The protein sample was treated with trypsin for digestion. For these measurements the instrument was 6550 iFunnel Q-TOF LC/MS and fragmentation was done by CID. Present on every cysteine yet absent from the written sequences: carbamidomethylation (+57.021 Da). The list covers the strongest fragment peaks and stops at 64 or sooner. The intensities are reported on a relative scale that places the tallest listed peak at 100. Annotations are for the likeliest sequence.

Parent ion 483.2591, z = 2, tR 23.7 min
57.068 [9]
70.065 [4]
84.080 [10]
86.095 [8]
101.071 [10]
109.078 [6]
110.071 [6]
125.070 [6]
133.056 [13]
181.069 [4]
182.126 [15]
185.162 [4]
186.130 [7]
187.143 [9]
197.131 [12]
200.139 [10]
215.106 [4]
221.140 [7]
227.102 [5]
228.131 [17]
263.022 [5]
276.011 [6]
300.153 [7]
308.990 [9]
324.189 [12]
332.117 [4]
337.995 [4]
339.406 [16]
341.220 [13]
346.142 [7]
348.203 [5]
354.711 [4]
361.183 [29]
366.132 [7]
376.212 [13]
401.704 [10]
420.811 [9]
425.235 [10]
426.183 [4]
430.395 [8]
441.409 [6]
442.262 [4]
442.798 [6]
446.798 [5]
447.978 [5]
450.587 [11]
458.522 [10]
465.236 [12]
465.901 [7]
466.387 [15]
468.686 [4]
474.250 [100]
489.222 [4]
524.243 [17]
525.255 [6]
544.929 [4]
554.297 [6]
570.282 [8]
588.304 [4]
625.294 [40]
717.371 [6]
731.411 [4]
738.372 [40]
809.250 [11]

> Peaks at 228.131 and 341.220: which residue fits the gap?
Difference 113.089, in line with leucine or isoleucine (L/I) (residue mass 113.084).

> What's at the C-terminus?
Arginine, R.

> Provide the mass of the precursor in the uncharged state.
From (m/z − 1.00728) × 2 we get 964.504 Da.

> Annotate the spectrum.
y3 +GER: 361.183
y4 +Y: 524.243
y5 +T: 625.294
y6 +L: 738.372
b2 +QV: 228.131
b3 +L: 341.220
b4 +T: 442.262
b3-NH3: 324.189
b4-NH3: 425.235
b5-NH3: 588.304
a1: 101.071
a2: 200.139
precursor-H2O²⁺: 474.250
Imm-L/I: 86.095

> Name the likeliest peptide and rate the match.
QVLTYGER (95%)

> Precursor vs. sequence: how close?
The expected m/z is 483.2562, making the error +6.1 ppm.

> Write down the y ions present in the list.
y3, y4, y5 and y6.

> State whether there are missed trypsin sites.
Missed cleavages: none.

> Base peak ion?
That's precursor-H2O²⁺ at m/z 474.250, in other words the whole peptide after loss of water.